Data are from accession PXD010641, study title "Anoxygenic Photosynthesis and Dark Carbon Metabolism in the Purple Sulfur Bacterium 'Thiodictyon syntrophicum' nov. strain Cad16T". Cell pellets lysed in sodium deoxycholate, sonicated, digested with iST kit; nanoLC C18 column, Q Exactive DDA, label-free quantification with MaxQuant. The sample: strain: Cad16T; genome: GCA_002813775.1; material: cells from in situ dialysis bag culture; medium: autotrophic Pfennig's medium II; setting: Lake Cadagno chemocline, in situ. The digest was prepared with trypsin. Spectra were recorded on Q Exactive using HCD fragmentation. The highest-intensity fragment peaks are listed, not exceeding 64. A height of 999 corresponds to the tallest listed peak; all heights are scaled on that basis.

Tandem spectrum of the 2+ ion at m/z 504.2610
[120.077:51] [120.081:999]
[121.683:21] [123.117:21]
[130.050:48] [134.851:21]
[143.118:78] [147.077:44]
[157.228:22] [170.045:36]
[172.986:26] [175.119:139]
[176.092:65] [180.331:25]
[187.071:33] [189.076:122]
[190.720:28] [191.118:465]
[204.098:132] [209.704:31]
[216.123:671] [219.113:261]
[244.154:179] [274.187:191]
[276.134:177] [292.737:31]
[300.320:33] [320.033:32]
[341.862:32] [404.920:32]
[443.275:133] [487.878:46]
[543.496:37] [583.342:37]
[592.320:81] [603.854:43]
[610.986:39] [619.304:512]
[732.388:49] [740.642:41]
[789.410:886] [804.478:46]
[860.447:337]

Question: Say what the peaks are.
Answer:
120.081	imm(F)
175.119	y(1)
191.118	a(2)
219.113	b(2)
274.187	y(2)
276.134	b(3)
619.304	y(5)
732.388	y(6)
789.410	y(7)
860.447	y(8)

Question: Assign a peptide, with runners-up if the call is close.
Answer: FAGIDTEVR [0.99]

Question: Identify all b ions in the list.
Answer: b2 and b3.